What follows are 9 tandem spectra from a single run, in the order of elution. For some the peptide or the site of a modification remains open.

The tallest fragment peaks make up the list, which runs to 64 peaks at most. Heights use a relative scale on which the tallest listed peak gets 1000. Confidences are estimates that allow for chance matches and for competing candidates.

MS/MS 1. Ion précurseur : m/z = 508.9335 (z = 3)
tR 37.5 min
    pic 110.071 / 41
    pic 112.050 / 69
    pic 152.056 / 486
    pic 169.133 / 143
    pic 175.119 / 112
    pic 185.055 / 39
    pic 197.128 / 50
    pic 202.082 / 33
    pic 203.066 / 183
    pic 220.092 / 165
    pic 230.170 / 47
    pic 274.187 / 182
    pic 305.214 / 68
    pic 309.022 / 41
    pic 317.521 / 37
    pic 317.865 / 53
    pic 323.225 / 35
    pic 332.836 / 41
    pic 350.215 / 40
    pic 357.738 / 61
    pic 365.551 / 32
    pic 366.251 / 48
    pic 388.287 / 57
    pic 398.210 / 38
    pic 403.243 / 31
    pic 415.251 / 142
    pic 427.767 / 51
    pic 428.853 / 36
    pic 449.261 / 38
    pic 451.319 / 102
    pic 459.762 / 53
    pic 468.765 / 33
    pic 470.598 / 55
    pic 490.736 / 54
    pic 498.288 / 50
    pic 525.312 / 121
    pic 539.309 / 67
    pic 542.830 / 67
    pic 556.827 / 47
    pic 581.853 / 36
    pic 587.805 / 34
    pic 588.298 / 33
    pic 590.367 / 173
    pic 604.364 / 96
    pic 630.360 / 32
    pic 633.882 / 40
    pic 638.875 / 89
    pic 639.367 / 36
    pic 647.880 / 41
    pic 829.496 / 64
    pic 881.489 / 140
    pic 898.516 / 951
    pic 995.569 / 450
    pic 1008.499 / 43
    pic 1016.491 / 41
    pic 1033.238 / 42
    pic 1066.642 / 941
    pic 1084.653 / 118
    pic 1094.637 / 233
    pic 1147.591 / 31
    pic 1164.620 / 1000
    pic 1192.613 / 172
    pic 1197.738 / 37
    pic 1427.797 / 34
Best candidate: [+304.2071]-RPRDS[+79.9663]PVLSN
Conf.: confident
Not ruled out: n/a
Backbone bonds with an ion: 4 of 9; Measured neutral mass: 1523.779 Da
Peak labels:
y2-H2O: 202.082
y2-NH3: 203.066
y2: 220.092
intact tag: 305.214
b3++: 357.738
b4++: 415.251
b6-H3PO4++: 498.288
b7-H2O++: 587.805
b7-NH3++: 588.298
b8-H3PO4++: 604.364
b9-H3PO4++: 647.880
b4: 829.496
b5-H3PO4: 898.516
b6-H3PO4: 995.569
b7-H3PO4: 1094.637
a7: 1164.620
b7: 1192.613

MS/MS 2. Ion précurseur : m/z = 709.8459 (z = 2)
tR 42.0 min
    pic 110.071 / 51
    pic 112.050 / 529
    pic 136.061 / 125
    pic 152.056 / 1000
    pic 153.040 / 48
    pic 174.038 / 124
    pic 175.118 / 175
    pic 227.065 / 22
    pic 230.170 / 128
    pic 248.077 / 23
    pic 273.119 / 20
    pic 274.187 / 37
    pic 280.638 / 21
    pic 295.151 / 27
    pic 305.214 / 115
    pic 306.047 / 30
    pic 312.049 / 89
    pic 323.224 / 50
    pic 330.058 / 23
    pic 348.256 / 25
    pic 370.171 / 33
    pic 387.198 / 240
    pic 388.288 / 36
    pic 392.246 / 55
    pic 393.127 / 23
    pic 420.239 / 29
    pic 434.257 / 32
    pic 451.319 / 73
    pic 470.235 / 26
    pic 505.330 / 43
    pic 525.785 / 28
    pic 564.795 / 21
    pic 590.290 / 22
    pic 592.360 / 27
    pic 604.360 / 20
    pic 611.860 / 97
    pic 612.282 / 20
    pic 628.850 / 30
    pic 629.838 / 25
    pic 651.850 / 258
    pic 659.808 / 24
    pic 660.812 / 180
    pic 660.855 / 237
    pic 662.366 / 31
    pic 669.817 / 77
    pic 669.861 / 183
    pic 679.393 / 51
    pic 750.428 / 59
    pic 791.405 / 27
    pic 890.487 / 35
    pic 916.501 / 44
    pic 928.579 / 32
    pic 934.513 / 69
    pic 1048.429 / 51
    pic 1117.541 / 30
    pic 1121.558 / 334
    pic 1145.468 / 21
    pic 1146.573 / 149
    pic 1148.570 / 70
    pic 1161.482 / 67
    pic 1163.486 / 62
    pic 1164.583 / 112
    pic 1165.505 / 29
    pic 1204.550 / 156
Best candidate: [+304.2071]-SISSATT[+79.9663]PDR
Conf.: fairly confident
Not ruled out: n/a
Backbone bonds with an ion: 7 of 9; Measured neutral mass: 1417.677 Da
Peak labels:
y1: 175.118
y2-NH3: 273.119
intact tag: 305.214
y3-NH3: 370.171
y3: 387.198
b1: 392.246
y4-H3PO4: 470.235
b2: 505.330
b3: 592.360
precursor-H3PO4++: 660.855
b4: 679.393
b5: 750.428
b7-H3PO4: 934.513

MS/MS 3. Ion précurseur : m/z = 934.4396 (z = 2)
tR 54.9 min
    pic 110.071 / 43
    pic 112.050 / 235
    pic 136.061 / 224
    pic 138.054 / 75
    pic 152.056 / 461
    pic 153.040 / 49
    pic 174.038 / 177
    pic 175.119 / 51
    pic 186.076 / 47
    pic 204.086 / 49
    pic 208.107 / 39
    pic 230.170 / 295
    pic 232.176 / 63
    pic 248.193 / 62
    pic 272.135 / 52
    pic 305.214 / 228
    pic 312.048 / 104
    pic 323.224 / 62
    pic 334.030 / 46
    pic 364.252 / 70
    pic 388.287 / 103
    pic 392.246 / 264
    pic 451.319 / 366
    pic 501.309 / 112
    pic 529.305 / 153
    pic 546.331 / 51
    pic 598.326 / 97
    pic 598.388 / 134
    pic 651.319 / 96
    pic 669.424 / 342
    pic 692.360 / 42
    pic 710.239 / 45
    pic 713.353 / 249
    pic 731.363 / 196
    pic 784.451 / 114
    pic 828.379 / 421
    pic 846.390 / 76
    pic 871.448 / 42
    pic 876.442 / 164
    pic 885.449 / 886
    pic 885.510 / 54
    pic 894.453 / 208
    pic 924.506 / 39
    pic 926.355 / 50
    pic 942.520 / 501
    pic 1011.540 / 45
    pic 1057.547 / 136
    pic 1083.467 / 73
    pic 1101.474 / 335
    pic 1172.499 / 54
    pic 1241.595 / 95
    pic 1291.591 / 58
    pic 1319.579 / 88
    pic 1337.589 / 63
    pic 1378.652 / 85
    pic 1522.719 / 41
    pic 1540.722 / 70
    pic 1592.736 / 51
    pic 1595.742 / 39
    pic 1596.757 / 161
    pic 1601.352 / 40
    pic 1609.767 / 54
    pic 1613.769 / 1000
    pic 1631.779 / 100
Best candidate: [+304.2071]-SHS[+79.9663]DN[+0.9840]GTDAFK[+304.2071]
Conf.: fairly confident
Not ruled out: n/a
Backbone bonds with an ion: 8 of 10; Measured neutral mass: 1866.865 Da
Peak labels:
Imm-H: 110.071
intact tag: 305.214
a1: 364.252
b1: 392.246
y1: 451.319
a2: 501.309
b2: 529.305
b3-H3PO4: 598.326
y2: 598.388
y3: 669.424
b4-H3PO4: 713.353
y4: 784.451
b5-H3PO4: 828.379
precursor-H3PO4++: 885.449
y6-H2O: 924.506
b5: 926.355
y6: 942.520
y7: 1057.547
b8-H3PO4: 1101.474
y9-H3PO4: 1241.595
b10-H3PO4: 1319.579
y10-H3PO4: 1378.652

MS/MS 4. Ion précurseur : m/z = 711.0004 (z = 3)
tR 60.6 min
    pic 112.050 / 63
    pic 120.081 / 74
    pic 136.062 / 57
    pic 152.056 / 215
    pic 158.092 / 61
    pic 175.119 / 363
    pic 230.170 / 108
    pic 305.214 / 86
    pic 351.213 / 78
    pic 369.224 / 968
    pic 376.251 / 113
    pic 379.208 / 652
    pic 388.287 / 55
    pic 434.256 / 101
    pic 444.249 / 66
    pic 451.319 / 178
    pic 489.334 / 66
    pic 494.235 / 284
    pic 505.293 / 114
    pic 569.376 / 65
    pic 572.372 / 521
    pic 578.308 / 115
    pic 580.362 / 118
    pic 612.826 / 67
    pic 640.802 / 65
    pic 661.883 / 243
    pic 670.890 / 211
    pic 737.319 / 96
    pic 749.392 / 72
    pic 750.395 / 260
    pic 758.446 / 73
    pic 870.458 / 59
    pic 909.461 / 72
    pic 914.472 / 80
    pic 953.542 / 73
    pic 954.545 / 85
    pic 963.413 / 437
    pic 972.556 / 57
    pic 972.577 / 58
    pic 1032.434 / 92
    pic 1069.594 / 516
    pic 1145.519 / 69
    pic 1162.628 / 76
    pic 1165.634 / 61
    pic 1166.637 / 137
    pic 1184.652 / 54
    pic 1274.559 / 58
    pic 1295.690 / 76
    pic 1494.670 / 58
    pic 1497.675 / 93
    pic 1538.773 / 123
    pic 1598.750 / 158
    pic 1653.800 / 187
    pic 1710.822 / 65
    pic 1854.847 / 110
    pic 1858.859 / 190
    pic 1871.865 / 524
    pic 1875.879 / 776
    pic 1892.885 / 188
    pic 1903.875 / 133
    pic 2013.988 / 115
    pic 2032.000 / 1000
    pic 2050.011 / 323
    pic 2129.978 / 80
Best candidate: [+304.2071]-EAPRELS[+79.9663]PEQDDGFR as its M+1 isotope
Conf.: confident
Not ruled out: n/a
Backbone bonds with an ion: 9 of 14; Measured neutral mass: 2129.979 Da (M+1 peak)
Peak labels:
Imm-F: 120.081
y1-NH3: 158.092
y1: 175.119
intact tag: 305.214
y3: 379.208
b1: 434.256
b5++: 444.249
y4: 494.235
b2: 505.293
y6: 737.319
b4: 758.446
b5-NH3: 870.458
y8: 963.413
y9-H3PO4: 1032.434
b7-H3PO4: 1069.594
y10-H3PO4: 1145.519
b8-H3PO4: 1166.637
y11-H3PO4: 1274.559
b9-H3PO4: 1295.690
b11-H3PO4: 1538.773
y14-H3PO4: 1598.750
b12-H3PO4: 1653.800
b13-H3PO4: 1710.822
precursor: 2129.978

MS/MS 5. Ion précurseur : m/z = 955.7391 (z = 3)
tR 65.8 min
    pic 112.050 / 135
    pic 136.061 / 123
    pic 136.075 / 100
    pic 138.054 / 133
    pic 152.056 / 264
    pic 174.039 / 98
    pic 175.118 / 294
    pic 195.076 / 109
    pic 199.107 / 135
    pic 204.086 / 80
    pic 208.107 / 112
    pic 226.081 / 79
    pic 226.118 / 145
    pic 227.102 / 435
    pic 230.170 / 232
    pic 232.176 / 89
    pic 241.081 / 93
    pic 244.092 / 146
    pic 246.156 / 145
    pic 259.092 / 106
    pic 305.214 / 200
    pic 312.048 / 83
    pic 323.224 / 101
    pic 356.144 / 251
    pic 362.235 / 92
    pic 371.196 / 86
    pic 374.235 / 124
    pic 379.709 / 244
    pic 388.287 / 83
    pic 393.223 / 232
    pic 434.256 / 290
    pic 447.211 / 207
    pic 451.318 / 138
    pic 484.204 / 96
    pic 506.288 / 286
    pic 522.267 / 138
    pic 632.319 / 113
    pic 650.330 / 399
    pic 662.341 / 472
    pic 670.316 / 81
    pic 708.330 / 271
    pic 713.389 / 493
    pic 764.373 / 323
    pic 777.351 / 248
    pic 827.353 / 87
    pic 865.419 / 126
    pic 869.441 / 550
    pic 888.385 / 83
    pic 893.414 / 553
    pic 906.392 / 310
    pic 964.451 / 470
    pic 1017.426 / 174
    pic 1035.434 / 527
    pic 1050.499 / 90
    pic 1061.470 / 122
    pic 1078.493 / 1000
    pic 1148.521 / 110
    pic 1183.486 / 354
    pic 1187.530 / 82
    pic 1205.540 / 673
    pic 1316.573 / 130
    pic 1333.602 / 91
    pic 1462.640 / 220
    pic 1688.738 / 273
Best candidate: [+304.2071]-ESENEANPEEQGLEES[+79.9663]GEEFAR as its M+1 isotope
Conf.: confident
Not ruled out: n/a
Backbone bonds with an ion: 11 of 21; Measured neutral mass: 2864.195 Da (M+1 peak)
Peak labels:
y1: 175.118
PE-CO internal: 199.107
EN-H2O internal: 226.081
PE internal: 227.102
EE-H2O internal: 241.081
EN internal: 244.092
y2: 246.156
EE internal: 259.092
intact tag: 305.214
PEE internal: 356.144
y3: 393.223
b1: 434.256
PEEQ internal: 484.204
y4: 522.267
b3-H2O: 632.319
b3: 650.330
y6: 708.330
b4: 764.373
y7-H3PO4: 777.351
a5: 865.419
b5: 893.414
y8-H3PO4: 906.392
b6: 964.451
y9-H3PO4: 1035.434
a7: 1050.499
b7-NH3: 1061.470
b7: 1078.493
y10-H3PO4: 1148.521
y11-H3PO4: 1205.540
y12-H3PO4: 1333.602
y13-H3PO4: 1462.640
y15-H3PO4: 1688.738

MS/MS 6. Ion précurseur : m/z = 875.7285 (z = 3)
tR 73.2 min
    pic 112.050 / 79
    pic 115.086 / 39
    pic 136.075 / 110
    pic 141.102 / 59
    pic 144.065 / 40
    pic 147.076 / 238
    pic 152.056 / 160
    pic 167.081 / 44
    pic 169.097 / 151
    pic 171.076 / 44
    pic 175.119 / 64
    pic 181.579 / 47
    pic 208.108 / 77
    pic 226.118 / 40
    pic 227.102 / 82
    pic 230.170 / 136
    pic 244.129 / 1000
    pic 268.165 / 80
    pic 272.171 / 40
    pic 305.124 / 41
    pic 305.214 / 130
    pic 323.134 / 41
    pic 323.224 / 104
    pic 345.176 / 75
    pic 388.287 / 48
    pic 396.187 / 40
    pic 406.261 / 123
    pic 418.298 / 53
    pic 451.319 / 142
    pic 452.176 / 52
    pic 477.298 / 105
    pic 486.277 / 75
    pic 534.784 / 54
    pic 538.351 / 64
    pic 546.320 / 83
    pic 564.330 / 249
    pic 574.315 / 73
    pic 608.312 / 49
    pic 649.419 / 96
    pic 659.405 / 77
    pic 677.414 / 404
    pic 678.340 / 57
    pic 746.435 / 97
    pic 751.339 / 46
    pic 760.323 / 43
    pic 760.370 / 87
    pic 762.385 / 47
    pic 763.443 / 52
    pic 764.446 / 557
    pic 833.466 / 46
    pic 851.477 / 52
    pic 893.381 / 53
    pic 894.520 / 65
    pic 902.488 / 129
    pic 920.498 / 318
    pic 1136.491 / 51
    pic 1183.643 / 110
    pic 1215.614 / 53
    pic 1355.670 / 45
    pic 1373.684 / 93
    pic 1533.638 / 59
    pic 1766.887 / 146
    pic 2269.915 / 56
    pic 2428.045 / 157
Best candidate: [+304.2071]-TASISSS[+79.9663]PSEGTPAVGSYGC[+57.0215]TPQ
Conf.: leaning
Not ruled out: [+304.2071]-TASISSSPSEGT[+79.9663]PAVGSYGC[+57.0215]TPQ [doubtful]; [+304.2071]-TASISSSPS[+79.9663]EGTPAVGSYGC[+57.0215]TPQ [doubtful]
Measured neutral mass: 2624.164 Da
Peak labels (best match):
Imm-Y: 136.075
PA-CO internal: 141.102
y1: 147.076
PA internal: 169.097
y2-H2O: 226.118
y2-NH3: 227.102
y2: 244.129
PAV internal: 268.165
intact tag: 305.214
y3: 345.176
b1: 406.261
b2: 477.298
b3-H2O: 546.320
b3: 564.330
a4: 649.419
b4-H2O: 659.405
b4: 677.414
b5-H2O: 746.435
b5: 764.446
b6-H2O: 833.466
b6: 851.477
b7-H3PO4: 920.498

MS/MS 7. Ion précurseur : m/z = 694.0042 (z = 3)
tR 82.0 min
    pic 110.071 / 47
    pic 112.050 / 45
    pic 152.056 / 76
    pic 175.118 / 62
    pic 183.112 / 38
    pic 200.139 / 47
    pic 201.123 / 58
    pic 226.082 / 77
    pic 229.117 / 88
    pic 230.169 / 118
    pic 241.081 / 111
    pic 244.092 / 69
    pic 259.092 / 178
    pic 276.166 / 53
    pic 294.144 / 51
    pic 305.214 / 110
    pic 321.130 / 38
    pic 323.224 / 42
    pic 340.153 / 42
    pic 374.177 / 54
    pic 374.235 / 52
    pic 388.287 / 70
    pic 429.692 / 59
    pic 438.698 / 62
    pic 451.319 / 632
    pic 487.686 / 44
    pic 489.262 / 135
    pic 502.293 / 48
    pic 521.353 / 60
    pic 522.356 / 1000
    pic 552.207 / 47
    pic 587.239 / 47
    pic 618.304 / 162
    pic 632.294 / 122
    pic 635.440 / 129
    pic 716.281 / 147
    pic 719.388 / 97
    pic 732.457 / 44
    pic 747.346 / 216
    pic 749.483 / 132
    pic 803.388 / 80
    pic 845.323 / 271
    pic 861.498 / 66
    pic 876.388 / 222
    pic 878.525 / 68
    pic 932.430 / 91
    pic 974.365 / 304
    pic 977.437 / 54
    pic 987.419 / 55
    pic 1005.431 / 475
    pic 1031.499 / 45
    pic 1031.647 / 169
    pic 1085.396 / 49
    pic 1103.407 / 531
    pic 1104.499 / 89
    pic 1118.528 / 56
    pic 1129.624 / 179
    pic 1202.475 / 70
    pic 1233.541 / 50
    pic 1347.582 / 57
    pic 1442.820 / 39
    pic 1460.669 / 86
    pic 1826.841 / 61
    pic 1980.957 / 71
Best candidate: [+304.2071]-S[+79.9663]DEEEEVENLAK[+304.2071]
Conf.: confident
Not ruled out: n/a
Backbone bonds with an ion: 10 of 11; Measured neutral mass: 2078.991 Da
Peak labels:
EV-CO internal: 201.123
EN-H2O internal: 226.082
EV internal: 229.117
EE-H2O internal: 241.081
EN internal: 244.092
EE internal: 259.092
intact tag: 305.214
y1: 451.319
b2-H3PO4: 489.262
y2: 522.356
b2: 587.239
b3-H3PO4: 618.304
y3: 635.440
b3: 716.281
y4-NH3: 732.457
b4-H3PO4: 747.346
y4: 749.483
b4: 845.323
y5-NH3: 861.498
b5-H3PO4: 876.388
y5: 878.525
b5: 974.365
b6-H3PO4: 1005.431
b6-H2O: 1085.396
b6: 1103.407
b7-H3PO4: 1104.499
b7: 1202.475
b8-H3PO4: 1233.541
b9-H3PO4: 1347.582
b10-H3PO4: 1460.669

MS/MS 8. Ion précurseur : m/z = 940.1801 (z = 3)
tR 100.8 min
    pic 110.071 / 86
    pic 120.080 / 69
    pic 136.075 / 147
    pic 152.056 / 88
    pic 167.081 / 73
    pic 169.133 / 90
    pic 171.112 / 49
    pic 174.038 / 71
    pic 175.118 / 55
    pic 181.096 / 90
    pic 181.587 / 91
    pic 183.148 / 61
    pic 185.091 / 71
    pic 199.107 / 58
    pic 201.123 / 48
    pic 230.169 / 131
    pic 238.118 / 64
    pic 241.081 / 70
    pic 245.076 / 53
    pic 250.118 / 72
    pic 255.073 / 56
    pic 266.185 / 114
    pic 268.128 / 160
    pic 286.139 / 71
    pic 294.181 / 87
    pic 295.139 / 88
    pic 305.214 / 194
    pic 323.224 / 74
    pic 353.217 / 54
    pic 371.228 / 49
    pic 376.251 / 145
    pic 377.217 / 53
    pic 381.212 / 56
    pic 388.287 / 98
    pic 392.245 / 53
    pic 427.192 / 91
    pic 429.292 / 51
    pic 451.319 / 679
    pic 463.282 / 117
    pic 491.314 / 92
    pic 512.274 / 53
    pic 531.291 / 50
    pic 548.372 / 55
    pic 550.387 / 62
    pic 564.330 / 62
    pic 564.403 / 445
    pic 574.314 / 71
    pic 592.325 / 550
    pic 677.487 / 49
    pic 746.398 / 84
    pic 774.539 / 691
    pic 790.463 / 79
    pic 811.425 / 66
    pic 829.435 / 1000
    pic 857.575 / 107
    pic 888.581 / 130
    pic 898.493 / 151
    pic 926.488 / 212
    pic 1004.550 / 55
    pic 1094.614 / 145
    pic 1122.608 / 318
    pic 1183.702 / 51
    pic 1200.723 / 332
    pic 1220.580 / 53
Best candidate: [+304.2071]-ASEPGT[+79.9663]PPVPTSLPSQNPILK[+304.2071]
Conf.: confident
Not ruled out: n/a
Backbone bonds with an ion: 11 of 20; Measured neutral mass: 2817.518 Da
Peak labels:
PS-H2O internal: 167.081
PT-CO internal: 171.112
PT-H2O internal: 181.096
PS internal: 185.091
PT internal: 199.107
SL internal: 201.123
PTS-H2O internal: 268.128
PTS internal: 286.139
PPV internal: 294.181
intact tag: 305.214
b1: 376.251
PSQN internal: 427.192
y1: 451.319
b2: 463.282
a3: 564.330
y2: 564.403
b3-H2O: 574.314
b3: 592.325
y3: 677.487
b5: 746.398
y4: 774.539
b6-H3PO4: 829.435
y5: 888.581
b7-H3PO4: 926.488
b9-H3PO4: 1122.608
y8-NH3: 1183.702
y8: 1200.723
b9: 1220.580

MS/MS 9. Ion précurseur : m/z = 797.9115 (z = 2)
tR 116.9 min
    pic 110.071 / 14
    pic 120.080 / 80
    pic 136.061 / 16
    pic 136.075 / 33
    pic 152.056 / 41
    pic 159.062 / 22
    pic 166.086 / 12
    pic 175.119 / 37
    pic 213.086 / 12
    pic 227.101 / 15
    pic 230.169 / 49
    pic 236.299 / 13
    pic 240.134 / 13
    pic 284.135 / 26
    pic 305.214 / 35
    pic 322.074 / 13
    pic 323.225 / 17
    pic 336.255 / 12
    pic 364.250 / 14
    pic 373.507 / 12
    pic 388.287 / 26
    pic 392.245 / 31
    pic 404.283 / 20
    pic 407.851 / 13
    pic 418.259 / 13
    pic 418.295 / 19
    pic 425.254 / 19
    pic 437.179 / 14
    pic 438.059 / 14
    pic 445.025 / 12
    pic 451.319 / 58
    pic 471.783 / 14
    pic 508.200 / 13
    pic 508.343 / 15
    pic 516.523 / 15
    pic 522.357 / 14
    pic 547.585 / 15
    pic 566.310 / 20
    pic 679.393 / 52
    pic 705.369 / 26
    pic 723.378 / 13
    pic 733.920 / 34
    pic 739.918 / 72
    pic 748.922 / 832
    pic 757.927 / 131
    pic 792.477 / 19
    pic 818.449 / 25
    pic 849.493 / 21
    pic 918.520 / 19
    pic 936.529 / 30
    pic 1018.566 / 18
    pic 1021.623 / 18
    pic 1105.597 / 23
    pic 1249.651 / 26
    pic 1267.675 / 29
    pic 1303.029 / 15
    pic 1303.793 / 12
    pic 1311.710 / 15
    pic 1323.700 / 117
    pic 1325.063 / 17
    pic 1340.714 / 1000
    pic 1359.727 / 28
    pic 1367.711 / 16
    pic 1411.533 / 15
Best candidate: [+304.2071]-SSSLLGSLFGS[+79.9663]R
Conf.: fairly confident
Not ruled out: [+304.2071]-SSSLLGS[+79.9663]LFGSR [doubtful]
Backbone bonds with an ion: 7 of 11; Measured neutral mass: 1593.808 Da
Peak labels (best match):
Imm-F: 120.080
y1: 175.119
intact tag: 305.214
a1: 364.250
b1: 392.245
b3: 566.310
b4: 679.393
y7-H3PO4: 705.369
precursor-H3PO4++: 748.922
b5: 792.477
y8-H3PO4: 818.449
b6: 849.493
b7-H2O: 918.520
b7: 936.529
y10-H3PO4: 1018.566
y11-H3PO4: 1105.597

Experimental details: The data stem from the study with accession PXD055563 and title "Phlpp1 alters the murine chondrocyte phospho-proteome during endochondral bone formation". Sample species: Mus musculus. Sample details: material: chondrocytes; extract: phosphopeptide enriched (Fe-NTA); fraction: 01. The proteins were cleaved with trypsin. The instrument was Orbitrap Fusion Lumos.